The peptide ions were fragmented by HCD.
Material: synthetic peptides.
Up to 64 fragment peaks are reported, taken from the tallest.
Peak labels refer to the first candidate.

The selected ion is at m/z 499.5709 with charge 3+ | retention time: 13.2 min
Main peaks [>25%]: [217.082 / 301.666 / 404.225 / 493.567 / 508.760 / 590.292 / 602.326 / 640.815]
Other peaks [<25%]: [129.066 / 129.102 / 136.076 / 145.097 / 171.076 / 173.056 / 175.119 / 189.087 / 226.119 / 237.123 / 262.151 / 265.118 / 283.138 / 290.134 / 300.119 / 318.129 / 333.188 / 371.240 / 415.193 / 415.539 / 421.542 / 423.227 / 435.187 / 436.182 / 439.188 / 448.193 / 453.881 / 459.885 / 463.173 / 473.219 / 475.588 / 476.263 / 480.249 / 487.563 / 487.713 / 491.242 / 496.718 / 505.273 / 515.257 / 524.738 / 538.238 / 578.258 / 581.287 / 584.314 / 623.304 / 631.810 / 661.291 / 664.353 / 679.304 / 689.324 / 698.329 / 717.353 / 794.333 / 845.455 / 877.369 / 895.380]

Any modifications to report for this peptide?
No.

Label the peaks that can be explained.
175.119 is y1, 262.151 is y2, 333.188 is y3, 404.225 is y4, 505.273 is y5, 602.326 is y6, 301.666 is y6++, 717.353 is y7, 845.455 is y8, 423.227 is y8++, 480.249 is y9++, 508.760 is y10++, 590.292 is y11++, 640.815 is y12++, 698.329 is y13++, 217.082 is b2, 318.129 is b3, 895.380 is b8, 448.193 is b8++, 496.718 is b9++, 584.314 is y6-H2O, 581.287 is y11-H2O++, 631.810 is y12-H2O++, 689.324 is y13-H2O++, 300.119 is b3-H2O, 877.369 is b8-H2O, 439.188 is b8-H2O++, 487.713 is b9-H2O++, 538.238 is b10-H2O++, 189.087 is a2, 290.134 is a3, 493.567 is precursor-H2O+++, 237.123 is int. TY-CO, 265.118 is int. TY, 415.193 is int. GNKD, 436.182 is int. TYGN, 136.076 is Imm-Y

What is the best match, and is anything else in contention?
1. TDTYGNKDPTAASR (high)

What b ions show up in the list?
b2, b3, b8 and b9.